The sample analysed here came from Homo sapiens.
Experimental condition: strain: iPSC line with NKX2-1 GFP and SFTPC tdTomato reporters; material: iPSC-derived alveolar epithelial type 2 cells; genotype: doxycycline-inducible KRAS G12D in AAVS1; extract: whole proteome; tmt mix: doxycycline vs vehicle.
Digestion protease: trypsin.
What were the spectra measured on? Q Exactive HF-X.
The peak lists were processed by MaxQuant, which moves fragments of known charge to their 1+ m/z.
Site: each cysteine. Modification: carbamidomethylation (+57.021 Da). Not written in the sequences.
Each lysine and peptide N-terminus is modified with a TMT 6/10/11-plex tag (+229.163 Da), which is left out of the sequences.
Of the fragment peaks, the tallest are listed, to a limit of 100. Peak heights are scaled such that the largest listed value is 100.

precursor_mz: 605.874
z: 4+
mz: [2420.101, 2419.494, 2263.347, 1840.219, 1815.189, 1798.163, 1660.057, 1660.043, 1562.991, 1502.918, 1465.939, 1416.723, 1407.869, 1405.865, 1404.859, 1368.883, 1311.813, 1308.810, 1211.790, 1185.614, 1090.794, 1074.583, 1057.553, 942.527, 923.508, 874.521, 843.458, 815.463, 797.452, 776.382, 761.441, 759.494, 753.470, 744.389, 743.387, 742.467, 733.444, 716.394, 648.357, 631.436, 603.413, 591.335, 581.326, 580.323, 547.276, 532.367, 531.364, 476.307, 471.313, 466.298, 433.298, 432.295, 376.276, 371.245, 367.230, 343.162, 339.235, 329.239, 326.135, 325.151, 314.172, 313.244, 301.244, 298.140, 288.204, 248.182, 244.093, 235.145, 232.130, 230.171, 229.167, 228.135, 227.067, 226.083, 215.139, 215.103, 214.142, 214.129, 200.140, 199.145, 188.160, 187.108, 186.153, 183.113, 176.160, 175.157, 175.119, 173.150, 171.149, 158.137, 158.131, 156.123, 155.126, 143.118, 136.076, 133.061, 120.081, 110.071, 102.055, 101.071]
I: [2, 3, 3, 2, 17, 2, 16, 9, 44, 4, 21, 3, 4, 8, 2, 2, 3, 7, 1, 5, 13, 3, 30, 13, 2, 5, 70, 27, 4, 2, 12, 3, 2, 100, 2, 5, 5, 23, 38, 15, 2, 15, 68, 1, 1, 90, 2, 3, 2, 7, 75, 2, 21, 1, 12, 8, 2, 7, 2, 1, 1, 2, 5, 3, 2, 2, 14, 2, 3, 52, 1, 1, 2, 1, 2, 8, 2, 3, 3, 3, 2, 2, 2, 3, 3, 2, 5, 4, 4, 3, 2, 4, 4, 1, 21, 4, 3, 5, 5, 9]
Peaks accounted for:
m/z 376.276: y1 +K
m/z 1090.794: y3 +KK
m/z 603.413: y4²⁺ +D
m/z 1368.883: y5 +Y
m/z 1465.939: y6 +P
m/z 1562.991: y7 +P
m/z 1660.043: y8 +P
m/z 329.239: b1 +V
m/z 476.307: b2 +F
m/z 591.335: b3 +D
m/z 648.357: b4 +G
m/z 761.441: b5 +I
m/z 301.244: a1
m/z 733.444: a5
m/z 120.081: immonium F
m/z 136.076: immonium Y
m/z 230.171: tag ion
Candidates:
- VFDGIPPPYDKKK, probability 99%
Mods: only the fixed ones | Theoretical neutral mass: 2419.4650 Da | Cleavages seen: 11 of 12 | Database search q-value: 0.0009